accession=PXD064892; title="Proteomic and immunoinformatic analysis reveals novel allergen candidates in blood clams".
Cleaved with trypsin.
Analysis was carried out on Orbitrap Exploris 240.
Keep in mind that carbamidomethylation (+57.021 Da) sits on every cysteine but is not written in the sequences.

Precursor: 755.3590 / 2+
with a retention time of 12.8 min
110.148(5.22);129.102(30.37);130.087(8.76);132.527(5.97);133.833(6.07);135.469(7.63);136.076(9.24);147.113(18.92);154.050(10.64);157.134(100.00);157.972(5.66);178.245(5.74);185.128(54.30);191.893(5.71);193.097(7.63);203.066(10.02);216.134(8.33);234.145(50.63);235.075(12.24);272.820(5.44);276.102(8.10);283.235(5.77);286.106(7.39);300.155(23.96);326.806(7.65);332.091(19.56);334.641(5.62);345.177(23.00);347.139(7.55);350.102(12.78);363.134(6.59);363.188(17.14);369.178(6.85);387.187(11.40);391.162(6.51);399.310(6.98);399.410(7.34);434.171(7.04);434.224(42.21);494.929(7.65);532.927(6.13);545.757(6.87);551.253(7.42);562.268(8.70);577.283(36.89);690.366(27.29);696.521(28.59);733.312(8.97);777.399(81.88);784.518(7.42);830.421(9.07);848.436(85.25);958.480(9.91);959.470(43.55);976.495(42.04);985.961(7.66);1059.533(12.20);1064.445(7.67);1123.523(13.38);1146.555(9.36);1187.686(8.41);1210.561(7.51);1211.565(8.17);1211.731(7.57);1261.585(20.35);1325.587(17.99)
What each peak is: none
Leading candidate: not identified
Precursor neutral mass: 1508.703 Da